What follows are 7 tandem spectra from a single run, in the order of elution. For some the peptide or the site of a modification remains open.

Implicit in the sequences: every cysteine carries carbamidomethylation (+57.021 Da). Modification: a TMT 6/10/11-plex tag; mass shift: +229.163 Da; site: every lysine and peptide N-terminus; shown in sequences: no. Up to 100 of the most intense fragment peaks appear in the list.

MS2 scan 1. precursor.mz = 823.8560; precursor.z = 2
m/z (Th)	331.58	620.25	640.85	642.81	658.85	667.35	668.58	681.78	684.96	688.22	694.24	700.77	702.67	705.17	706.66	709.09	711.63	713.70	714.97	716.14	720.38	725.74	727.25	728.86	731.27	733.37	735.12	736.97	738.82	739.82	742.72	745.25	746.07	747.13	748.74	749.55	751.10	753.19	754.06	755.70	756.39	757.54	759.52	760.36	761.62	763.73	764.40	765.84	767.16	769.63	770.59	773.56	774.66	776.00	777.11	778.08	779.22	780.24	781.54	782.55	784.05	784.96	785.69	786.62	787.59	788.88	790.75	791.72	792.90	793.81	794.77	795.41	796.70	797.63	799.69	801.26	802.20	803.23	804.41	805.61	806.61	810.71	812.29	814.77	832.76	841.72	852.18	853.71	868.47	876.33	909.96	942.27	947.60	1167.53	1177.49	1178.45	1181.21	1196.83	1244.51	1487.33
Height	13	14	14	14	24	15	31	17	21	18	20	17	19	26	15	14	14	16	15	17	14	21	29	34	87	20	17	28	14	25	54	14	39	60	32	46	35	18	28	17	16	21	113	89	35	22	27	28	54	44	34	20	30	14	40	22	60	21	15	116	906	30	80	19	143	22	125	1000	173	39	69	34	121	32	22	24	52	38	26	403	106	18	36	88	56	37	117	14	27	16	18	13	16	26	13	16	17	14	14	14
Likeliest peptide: TTSSM(+15.99)DPNDM(+15.99)MR
Assignment confidence: 50%
Competing matches: TTSSM(+15.99)DPNDMM(+15.99)R (35%); TTSSMDPNDM(+15.99)M(+15.99)R (5%)
The fragments leave the site open.
Protein's organism: Homo sapiens
Observed mass: 1645.697 Da
What each peak is, taking the likeliest candidate: y11 2+ = 658.85, y6 = 779.22, y6 13C = 780.24, parent-H2O 2+ = 814.77, b6 = 868.47

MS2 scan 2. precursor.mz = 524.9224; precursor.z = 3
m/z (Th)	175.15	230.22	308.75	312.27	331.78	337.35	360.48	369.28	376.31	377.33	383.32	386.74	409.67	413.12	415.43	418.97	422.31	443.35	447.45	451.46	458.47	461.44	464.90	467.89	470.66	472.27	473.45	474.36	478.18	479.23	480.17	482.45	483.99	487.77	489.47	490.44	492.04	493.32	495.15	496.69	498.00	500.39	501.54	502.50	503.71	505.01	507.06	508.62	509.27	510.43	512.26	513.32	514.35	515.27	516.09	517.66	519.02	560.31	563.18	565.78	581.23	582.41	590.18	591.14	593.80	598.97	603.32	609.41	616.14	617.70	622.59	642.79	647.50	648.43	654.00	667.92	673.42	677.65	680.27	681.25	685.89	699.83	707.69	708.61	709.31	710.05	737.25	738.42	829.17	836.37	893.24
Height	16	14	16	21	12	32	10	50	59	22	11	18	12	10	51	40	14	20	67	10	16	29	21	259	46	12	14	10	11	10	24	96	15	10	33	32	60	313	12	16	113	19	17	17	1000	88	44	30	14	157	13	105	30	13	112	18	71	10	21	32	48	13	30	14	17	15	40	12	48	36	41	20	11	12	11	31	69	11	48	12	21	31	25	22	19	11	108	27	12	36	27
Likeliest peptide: SYTVGVM(+15.99)M(+15.99)MHR
Assignment confidence: 80%
Competing matches: SYTVGVM(+15.99)MM(+15.99)HR (5%)
The fragments leave the site open.
Protein's organism: Homo sapiens
Observed mass: 1571.745 Da
What each peak is, taking the likeliest candidate: b2 = 480.17, b3-H2O = 563.18, b8 2+ = 565.78, b3 = 581.23, b3 13C = 582.41, y4 = 590.18, y4 13C = 591.14, b4 = 680.27, b4 13C = 681.25, b10 2+ = 699.83, y5 or b5 = 737.25, y7 = 893.24

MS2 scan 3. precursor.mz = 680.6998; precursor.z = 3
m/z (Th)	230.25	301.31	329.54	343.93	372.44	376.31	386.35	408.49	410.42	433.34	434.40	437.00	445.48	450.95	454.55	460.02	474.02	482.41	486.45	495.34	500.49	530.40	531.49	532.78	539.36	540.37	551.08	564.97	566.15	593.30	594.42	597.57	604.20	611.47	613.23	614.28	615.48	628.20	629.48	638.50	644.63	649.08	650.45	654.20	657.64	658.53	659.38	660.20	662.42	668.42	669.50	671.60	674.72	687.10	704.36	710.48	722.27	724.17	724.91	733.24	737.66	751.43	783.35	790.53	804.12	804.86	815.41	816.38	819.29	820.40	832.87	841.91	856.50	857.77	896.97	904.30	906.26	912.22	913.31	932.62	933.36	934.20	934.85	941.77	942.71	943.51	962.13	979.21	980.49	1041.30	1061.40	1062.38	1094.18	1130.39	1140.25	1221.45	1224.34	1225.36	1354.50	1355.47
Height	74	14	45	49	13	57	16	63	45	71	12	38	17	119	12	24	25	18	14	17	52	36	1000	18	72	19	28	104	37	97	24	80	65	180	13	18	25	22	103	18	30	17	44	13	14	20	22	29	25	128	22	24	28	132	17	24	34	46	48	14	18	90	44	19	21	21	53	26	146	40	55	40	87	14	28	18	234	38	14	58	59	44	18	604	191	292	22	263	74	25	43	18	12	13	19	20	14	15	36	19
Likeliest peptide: VKPYDCPECGK
Assignment confidence: 99%
Protein's organism: Homo sapiens
Observed mass: 2039.078 Da
What each peak is: y1 = 376.31, y5 2+ = 410.42, y2 = 433.34, y2 13C = 434.40, b5 2+ = 531.49, y3 = 593.30, y3 13C = 594.42, b6 2+ = 611.47, y8 2+ = 629.48, a2 = 658.53, b2-H2O = 668.42, y4 = 722.27, b3 = 783.35, y5 = 819.29, y5 13C = 820.40, b10 2+ = 832.87, y10 2+ = 856.50, y6 = 979.21, y9 = 1354.50, y9 13C = 1355.47

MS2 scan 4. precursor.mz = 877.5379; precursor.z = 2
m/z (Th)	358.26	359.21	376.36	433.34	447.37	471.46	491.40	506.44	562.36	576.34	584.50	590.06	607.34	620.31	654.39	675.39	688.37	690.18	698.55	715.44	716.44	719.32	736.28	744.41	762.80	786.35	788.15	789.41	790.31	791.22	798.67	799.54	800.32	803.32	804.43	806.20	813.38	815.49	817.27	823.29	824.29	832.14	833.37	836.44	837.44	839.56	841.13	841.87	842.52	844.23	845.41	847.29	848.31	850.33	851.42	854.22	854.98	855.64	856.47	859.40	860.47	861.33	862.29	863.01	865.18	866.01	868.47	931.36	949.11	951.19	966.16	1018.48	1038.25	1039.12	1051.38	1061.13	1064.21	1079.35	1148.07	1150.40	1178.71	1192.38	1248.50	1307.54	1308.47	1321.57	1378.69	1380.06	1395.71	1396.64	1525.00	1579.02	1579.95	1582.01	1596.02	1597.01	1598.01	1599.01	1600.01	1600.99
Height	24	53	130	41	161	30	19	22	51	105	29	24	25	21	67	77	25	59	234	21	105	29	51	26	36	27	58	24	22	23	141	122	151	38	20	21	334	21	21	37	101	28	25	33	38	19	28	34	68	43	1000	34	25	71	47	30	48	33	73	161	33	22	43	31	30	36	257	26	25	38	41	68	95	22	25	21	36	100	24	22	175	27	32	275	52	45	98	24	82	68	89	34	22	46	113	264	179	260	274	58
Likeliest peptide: EKYSLVEAK
Assignment confidence: 98%
Protein's organism: Homo sapiens
Observed mass: 1753.061 Da
What each peak is: y1-H2O = 358.26, y1 = 376.36, y2 = 447.37, y3 = 576.34, y4 = 675.39, a2 = 688.37, y8 2+ or b2-H2O = 698.55, b2 = 716.44, parent-H2O 2+ = 868.47, y7 = 1038.25, y7 13C = 1039.12, b5 = 1079.35, b6 = 1178.71, b7 = 1307.54, b7 13C = 1308.47, b8 = 1378.69, y8 = 1395.71, y8 13C = 1396.64

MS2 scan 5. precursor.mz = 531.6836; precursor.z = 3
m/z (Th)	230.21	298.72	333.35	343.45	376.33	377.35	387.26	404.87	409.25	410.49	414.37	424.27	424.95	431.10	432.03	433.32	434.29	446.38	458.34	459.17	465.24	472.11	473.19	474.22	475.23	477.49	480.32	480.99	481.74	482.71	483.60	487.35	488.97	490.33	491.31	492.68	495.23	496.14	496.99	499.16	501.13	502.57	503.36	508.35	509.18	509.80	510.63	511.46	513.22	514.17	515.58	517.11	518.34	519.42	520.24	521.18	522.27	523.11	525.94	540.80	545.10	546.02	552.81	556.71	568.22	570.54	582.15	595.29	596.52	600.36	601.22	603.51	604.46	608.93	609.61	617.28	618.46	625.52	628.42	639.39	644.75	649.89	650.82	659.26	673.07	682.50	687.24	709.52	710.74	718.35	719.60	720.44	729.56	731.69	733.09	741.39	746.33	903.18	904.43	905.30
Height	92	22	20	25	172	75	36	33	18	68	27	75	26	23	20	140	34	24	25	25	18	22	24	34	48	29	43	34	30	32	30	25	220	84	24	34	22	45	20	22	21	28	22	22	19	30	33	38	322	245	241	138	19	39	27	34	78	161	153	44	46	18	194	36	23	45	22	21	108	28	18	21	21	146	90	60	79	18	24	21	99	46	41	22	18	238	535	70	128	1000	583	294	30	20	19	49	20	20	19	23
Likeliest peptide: FLKEQIK
Assignment confidence: 90%
Protein's organism: Homo sapiens
Observed mass: 1592.029 Da
What each peak is: y1 = 376.33, b4 2+ = 488.97, b2 = 490.33, b2 13C = 491.31, parent-H2O 3+ = 525.94, b5 2+ or y5 2+ = 552.81, y6 2+ = 608.93, b6 2+ = 609.61

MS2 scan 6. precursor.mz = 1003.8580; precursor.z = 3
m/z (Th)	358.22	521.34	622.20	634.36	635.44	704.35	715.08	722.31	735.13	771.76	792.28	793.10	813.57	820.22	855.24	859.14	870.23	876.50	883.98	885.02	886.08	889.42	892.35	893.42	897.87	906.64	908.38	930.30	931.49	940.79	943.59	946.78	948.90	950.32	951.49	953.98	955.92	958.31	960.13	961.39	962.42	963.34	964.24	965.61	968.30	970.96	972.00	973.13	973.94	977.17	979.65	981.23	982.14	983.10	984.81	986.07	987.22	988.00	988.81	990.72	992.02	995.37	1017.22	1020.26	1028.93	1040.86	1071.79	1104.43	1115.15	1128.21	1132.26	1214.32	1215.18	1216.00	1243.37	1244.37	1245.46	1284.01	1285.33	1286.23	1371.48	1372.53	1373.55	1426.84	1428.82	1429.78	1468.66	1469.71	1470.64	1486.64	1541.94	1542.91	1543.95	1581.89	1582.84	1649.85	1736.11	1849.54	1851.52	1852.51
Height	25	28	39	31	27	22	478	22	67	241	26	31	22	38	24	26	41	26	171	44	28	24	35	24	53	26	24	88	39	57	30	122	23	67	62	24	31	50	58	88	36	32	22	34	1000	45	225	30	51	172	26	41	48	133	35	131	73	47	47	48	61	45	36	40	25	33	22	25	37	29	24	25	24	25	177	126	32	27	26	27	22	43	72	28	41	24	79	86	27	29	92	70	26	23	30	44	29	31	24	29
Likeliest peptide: LKLPNCEDLPQPESPEAANCIR
Assignment confidence: 90%
Protein's organism: Homo sapiens
Observed mass: 3008.552 Da
What each peak is: y11 2+ = 622.20, y6 = 704.35, b8 2+ = 715.08, b9 2+ = 771.76, b3 = 813.57, b11 2+ = 883.98, y8 = 930.30, y8 13C = 931.49, y11 = 1243.37, y11 13C = 1244.37, y12 = 1371.48, b8 = 1428.82, b8 13C = 1429.78, y13 = 1468.66, y13 13C = 1469.71, b9 = 1541.94, b9 13C = 1542.91

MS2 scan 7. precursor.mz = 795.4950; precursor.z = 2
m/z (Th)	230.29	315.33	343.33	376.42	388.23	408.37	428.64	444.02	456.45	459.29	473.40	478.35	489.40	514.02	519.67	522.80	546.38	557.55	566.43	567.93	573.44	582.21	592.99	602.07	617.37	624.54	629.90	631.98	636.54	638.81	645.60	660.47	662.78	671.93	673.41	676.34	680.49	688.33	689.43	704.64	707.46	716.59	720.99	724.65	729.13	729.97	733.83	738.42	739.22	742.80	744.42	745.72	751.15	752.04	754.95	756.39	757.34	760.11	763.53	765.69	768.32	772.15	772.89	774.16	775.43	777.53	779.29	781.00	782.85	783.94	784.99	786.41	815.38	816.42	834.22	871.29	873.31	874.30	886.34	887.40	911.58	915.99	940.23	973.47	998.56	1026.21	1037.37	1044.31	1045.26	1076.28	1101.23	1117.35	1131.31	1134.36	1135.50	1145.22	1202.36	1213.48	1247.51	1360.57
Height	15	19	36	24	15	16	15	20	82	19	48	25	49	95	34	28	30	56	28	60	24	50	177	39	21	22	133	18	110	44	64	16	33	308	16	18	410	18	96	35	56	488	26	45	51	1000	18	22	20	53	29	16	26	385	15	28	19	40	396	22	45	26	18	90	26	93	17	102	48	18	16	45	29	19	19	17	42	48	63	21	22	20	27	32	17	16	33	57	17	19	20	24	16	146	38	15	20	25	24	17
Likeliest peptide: ILPPPSPWPK
Assignment confidence: 90%
Protein's organism: Homo sapiens
Observed mass: 1588.975 Da
What each peak is: b1 = 343.33, y1 = 376.42, b2 = 456.45, y2 = 473.40, y8 2+ = 567.93, y9 2+ = 624.54, y4-H2O = 738.42, y4 = 756.39, y8 = 1134.36, y8 13C = 1135.50

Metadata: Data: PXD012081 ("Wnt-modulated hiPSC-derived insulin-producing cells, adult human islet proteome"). Species: Homo sapiens. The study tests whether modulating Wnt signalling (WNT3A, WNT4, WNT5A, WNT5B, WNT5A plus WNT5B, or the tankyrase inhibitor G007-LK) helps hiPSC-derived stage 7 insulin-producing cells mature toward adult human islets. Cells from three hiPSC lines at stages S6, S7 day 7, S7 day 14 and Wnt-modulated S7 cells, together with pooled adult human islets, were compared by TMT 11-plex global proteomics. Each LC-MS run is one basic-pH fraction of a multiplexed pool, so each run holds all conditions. Cells and islets lysed, FASP digestion, TMT 11-plex labelling, offline basic pH reversed-phase fractionation into 12 fractions; nanoLC (Accucore C18, 2.5 h gradient) on Orbitrap Fusion with multi-notch SPS-MS3 quantification. Experimental condition: run type: fraction series; material: hiPSC-derived pancreatic endocrine cells and adult pancreatic islets (mixed in TMT pool); extract: basic pH reversed-phase peptide fraction. Proteolytic enzyme: trypsin. Instrument used: Orbitrap Fusion. Fragmentation used: CID. MS2 resolution: low (0.5 m/z tolerance).